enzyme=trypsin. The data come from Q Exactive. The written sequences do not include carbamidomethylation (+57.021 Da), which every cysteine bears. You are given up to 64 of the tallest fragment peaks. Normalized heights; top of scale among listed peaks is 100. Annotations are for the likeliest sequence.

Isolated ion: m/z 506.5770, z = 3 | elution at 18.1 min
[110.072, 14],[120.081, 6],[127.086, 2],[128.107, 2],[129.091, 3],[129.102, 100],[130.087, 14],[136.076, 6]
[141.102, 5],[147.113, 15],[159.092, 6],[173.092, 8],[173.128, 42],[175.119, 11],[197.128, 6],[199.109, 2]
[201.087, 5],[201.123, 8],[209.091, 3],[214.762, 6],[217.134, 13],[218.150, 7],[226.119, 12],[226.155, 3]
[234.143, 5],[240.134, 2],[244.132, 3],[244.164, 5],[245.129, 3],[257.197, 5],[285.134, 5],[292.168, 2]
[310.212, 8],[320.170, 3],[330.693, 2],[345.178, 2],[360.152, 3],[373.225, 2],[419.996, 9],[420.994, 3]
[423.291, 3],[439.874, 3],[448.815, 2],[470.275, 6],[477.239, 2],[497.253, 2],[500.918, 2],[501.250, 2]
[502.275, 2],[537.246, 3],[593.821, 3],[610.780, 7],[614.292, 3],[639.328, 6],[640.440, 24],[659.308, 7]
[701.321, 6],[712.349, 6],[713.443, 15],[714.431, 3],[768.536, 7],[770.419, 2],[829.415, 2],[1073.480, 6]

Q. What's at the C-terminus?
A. Lysine (K).

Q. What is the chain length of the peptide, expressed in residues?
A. A total of 13 residues.

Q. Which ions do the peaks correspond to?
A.
110.07  immonium H
120.08  immonium F
129.10  y1-H2O
130.09  y1-NH3
147.11  y1
173.09  y3-NH3++
173.13  a2
201.12  b2
234.14  y2
345.18  y3-NH3
360.15  int PFD
439.87  y11+++
537.25  y9++
610.78  y10++
614.29  y5
659.31  y11++
701.32  y6
829.42  y7
1073.48  y9

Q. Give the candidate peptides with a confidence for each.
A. TVPFDEKSHDQSK, 99%